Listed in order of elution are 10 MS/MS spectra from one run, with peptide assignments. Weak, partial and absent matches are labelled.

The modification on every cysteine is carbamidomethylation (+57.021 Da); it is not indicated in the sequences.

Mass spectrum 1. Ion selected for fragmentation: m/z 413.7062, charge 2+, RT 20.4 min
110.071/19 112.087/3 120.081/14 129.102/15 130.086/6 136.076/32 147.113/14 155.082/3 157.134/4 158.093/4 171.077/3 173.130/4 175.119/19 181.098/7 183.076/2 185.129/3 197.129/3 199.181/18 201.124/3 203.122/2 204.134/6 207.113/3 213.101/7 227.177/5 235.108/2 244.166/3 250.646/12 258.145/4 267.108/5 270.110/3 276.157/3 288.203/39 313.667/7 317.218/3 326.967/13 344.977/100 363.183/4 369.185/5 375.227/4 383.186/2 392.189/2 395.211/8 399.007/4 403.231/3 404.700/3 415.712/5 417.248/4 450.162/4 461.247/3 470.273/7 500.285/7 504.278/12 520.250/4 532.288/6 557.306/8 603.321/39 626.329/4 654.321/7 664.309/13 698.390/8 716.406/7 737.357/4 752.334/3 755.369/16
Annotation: 288.203 is y2; 175.119 is y1; 755.369 is y7; 250.646 is y4++; 557.306 is y5; 313.667 is y6-H2O++; 500.285 is y4; 369.185 is y7-H2O++; 158.093 is y1-NH3; 626.329 is y6-H2O; 737.357 is y7-H2O; 403.231 is y3; 270.110 is b3; 155.082 is a2; 404.700 is p-H2O++; 112.087 is imm(R-NH3); 183.076 is b2
Best match: AE(-h2o)SGPDLR
Probability correct: 0.60
Lower-ranked matches: AES(-h2o)GPDLR (prob. 0.30)
These differ only in where the modification sits.
Source protein: Desmoplakin (DSP, P15924) | Observed mass: 825.398 Da

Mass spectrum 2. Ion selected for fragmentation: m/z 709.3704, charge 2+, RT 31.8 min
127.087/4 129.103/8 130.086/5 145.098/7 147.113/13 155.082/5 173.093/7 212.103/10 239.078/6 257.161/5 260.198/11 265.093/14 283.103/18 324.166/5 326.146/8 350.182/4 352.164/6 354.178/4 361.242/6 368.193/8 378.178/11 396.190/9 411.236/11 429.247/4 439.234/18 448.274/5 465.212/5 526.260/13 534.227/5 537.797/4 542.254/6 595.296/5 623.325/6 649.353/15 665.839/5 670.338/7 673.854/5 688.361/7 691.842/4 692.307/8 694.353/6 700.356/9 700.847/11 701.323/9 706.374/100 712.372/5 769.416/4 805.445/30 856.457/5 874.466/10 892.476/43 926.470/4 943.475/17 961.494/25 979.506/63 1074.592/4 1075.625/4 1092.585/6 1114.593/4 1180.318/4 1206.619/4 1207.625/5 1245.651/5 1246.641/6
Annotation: none made
Best match: no reliable match
Observed mass: 1416.726 Da

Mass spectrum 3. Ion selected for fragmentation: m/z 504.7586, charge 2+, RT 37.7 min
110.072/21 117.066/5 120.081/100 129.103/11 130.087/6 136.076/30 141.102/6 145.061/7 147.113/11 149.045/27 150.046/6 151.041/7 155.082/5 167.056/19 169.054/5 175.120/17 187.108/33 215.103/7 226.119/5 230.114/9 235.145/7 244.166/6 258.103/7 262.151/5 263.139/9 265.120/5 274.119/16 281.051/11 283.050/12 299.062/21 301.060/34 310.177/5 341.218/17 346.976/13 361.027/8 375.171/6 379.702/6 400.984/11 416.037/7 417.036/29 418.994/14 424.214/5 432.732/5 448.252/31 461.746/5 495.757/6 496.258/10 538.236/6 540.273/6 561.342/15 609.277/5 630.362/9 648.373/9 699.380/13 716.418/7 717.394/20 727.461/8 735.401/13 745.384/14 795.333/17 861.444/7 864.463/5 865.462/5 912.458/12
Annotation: 120.081 is imm(F); 448.252 is y4; 717.394 is y7; 175.120 is y1; 274.119 is b3-H2O; 561.342 is y5; 699.380 is y7-H2O; 648.373 is y6; 630.362 is y6-H2O; 145.061 is b2; 495.757 is p-H2O++; 865.462 is y8 M+1; 117.066 is a2; 432.732 is y8++; 262.151 is y2; 424.214 is y8-NH3++; 864.463 is y8
Best match: SGFS(-h2o)SISVSR
Probability correct: 0.45
Lower-ranked matches: SGFSS(-h2o)ISVSR (prob. 0.35)
These differ only in where the modification sits.
Observed mass: 1007.503 Da

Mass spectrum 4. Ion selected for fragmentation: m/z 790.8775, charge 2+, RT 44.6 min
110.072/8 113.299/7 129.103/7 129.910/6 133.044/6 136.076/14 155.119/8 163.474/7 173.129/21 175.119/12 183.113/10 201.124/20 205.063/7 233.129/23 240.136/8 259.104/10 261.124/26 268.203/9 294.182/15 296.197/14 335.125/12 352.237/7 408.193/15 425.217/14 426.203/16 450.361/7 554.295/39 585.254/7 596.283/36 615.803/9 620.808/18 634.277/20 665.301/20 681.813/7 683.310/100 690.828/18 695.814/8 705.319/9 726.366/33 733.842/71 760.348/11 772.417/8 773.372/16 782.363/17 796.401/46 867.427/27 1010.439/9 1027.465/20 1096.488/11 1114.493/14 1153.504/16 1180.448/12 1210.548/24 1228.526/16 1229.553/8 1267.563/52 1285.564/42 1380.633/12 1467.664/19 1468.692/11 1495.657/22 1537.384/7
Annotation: none made
Best match: unknown
Observed mass: 1579.740 Da

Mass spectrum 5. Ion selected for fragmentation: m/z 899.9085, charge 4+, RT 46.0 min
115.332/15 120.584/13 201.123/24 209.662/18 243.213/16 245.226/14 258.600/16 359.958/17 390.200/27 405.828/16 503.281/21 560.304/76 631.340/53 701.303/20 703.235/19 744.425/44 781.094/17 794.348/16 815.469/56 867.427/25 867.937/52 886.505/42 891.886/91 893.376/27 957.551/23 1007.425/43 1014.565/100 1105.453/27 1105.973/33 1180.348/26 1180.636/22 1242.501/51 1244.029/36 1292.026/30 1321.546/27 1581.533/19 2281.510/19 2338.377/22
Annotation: 1014.565 is y12; 891.886 is b20++; 560.304 is y6; 815.469 is y9; 631.340 is y7; 1242.501 is b27++; 744.425 is y8; 1007.425 is b11; 886.505 is y10; 1292.026 is b28++; 1105.453 is b24++; 390.200 is y4; 957.551 is y11; 503.281 is y5
Best match: GSEGSP(ox)GHPGQP(ox)GPP(ox)GPP(ox)GAP(ox)GPCCGGVGAAAIAGIGGEK
Probability correct: 0.30
Observed mass: 3595.605 Da

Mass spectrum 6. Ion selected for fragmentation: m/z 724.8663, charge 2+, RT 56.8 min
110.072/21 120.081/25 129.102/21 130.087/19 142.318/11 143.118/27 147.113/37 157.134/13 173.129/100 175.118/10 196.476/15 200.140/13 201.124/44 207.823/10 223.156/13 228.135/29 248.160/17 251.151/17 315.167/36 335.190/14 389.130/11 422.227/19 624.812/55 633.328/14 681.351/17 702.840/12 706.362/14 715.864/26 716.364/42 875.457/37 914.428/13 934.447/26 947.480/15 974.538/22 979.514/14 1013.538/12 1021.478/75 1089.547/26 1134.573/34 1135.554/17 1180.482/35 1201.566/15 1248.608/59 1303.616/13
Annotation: 173.129 is a2; 1021.478 is y9; 1248.608 is y11; 624.812 is y11++; 201.124 is b2; 716.364 is p-NH3++; 147.113 is y1; 315.167 is b3; 1134.573 is y10; 228.135 is int. LN; 715.864 is p-H2O++; 934.447 is y8; 120.081 is imm(F); 129.102 is y1-H2O; 130.087 is y1-NH3; 422.227 is y4; 248.160 is y2; 681.351 is y12++; 1201.566 is b11; 335.190 is y3; 914.428 is b8; 200.140 is int. LN-CO
Best match: SLNLSTEFISSTK plus a sodium ion in place of a proton (+21.982 Da), site not determined
Probability correct: 0.90
Source protein: Serpin B5 (SERPINB5, P36952) | Observed mass: 1447.718 Da

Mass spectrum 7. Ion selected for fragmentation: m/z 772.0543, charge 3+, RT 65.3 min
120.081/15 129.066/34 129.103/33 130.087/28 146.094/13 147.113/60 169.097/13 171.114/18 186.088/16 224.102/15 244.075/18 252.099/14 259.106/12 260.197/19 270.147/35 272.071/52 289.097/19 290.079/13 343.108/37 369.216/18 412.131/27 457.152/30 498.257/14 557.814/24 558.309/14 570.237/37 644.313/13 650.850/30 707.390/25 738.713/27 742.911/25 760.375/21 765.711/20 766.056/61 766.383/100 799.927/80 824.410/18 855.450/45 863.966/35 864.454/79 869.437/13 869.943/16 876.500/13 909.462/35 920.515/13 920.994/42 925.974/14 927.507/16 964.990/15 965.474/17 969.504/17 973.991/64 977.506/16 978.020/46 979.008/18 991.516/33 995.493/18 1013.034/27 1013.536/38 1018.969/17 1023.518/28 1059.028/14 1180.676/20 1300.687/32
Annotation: 766.383 is p-NH3+++; 799.927 is y15++; 864.454 is y16++; 766.056 is p-H2O+++; 147.113 is y1; 272.071 is b2-NH3; 978.020 is y18++; 855.450 is y16-H2O++; 920.994 is y17++; 1013.536 is y19++; 343.108 is b3-NH3; 570.237 is b5-NH3; 129.103 is y1-H2O; 1300.687 is y12; 650.850 is y12++; 457.152 is b4-NH3; 130.087 is y1-NH3; 742.911 is y14++; 707.390 is y13++; 557.814 is y10++; 289.097 is b2; 260.197 is y2; 1018.969 is b19-H2O++; 969.504 is y18-NH3++; 186.088 is int. AN
Best match: QCANLQ(deam)NAIADAEQRGELALK
Probability correct: 0.75
Lower-ranked matches: QCANLQN(deam)AIADAEQRGELALK (prob. 0.10); QCAN(deam)LQNAIADAEQRGELALK (prob. 0.10)
These differ only in where the modification sits.
Source protein: Keratin, type II cytoskeletal 5 (KRT5, P13647) | Observed mass: 2313.141 Da

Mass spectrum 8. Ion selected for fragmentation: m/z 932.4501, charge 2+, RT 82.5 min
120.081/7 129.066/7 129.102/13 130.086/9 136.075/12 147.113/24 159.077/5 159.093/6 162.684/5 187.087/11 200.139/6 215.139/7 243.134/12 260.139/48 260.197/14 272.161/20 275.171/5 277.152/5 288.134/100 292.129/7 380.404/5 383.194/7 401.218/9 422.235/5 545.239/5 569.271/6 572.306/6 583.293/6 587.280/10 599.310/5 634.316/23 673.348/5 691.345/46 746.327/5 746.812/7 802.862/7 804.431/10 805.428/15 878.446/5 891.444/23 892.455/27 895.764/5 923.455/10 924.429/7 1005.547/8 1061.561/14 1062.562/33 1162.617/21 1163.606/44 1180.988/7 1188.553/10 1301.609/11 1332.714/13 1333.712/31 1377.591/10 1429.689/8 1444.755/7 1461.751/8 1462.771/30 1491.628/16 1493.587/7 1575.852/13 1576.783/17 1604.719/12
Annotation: 147.113 is y1; 891.444 is y7-NH3; 272.161 is b3; 1491.628 is b12; 260.197 is y2; 129.102 is y1-H2O; 136.075 is imm(Y); 1604.719 is b13; 1301.609 is y10; 1188.553 is y9; 1377.591 is b11; 923.455 is p-H2O++; 130.086 is y1-NH3; 1429.689 is y11; 159.077 is b2
Best match: SAIYQLEEEYENLLK plus a sodium ion in place of a proton (+21.982 Da), site not determined
Probability correct: 0.90
Source protein: Desmoplakin (DSP, P15924) | Observed mass: 1862.886 Da

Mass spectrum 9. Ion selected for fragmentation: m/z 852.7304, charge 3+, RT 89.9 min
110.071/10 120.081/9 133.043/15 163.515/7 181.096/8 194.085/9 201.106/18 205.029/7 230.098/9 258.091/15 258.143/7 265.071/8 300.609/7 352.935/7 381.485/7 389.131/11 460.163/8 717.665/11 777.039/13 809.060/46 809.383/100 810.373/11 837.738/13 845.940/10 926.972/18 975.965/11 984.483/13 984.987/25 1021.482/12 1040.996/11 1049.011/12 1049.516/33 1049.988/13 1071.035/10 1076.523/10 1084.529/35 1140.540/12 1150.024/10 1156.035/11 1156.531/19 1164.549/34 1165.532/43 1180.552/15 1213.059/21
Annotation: 1084.529 is y18++; 1164.549 is y19++; 984.987 is y16++ M+1; 1213.059 is y20++; 1156.531 is y19-NH3++ M+1; 201.106 is a2; 926.972 is y15++; 133.043 is imm(C(cam)); 984.483 is y16++; 1049.011 is y17++; 1156.035 is y19-NH3++; 389.131 is b3; 975.965 is y16-NH3++; 110.071 is imm(H); 460.163 is b4
Best match: MPCAEDYLSVVLNQLCVLHEK plus a potassium ion in place of a proton (+37.956 Da), site not determined
Probability correct: 0.40
Observed mass: 2555.169 Da

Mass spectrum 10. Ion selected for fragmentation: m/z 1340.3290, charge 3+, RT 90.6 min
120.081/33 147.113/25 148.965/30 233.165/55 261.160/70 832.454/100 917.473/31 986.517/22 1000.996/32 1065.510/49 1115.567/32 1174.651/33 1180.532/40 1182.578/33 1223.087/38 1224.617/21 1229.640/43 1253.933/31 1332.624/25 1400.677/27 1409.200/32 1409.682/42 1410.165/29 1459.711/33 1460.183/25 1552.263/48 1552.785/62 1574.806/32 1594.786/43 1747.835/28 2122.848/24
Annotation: 832.454 is y7; 261.160 is b2; 233.165 is a2; 1065.510 is b19++; 1223.087 is b22++; 120.081 is imm(F); 1174.651 is y10; 1000.996 is b18++; 1574.806 is y14; 917.473 is b9; 147.113 is y1
Best match: FLVDSGAQVSVVHPNLWEEVTDGDLDTLQPFENVVK + a sodium ion in place of a proton (+21.982 Da) (site open)
Probability correct: 0.40
Observed mass: 4017.965 Da

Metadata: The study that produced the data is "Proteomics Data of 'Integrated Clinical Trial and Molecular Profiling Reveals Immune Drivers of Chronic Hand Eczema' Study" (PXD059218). The sample derives from Homo sapiens. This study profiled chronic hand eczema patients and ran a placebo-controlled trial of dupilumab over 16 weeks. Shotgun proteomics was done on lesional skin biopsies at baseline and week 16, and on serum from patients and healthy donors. Sample conditions: material: skin. Proteins were proteolysed with trypsin. MS2 spectra: HCD, acquired on Orbitrap Exploris 480.